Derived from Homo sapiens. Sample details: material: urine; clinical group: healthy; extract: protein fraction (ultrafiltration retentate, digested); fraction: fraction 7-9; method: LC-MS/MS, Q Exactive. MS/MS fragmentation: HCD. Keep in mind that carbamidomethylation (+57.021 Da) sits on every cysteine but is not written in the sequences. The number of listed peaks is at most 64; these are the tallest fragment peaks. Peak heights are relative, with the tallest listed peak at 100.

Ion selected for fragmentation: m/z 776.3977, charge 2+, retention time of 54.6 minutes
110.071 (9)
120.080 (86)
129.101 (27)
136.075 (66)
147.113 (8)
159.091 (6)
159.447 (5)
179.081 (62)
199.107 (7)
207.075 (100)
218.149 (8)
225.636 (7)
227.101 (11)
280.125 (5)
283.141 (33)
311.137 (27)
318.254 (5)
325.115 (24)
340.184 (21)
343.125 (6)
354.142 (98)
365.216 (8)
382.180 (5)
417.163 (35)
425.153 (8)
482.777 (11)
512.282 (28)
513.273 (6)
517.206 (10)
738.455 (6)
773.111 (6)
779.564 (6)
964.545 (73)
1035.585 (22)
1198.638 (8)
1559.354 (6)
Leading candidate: [+43.0058]-YFYAPELLFFAK, near certain
Mods: carbamylation on the N-terminus; Chemical formula: C80H106N14O18; Mass error: -0.1 ppm; Share of listed intensity explained: 84%; Backbone bonds with an ion: 9 of 11; From protein: Albumin (ALB, P02768); Taxon: Homo sapiens; Observed mass: 1550.781 Da
Ion assignments:
147.113	y1 +K
218.149	y2 +A
365.216	y3 +F
512.282	y4 +F
738.455	y6 +LL
964.545	y8 +PE
482.777	y8^2+
1035.585	y9 +A
1198.638	y10 +Y
207.075	b1 +[+43.0058]-Y
354.142	b2 +F
517.206	b3 +Y
129.101	y1-18
179.081	a1
199.107	internal PE-28
227.101	internal PE
283.141	internal FY-28
311.137	internal FY
340.184	internal PEL
120.080	F immonium
136.075	Y immonium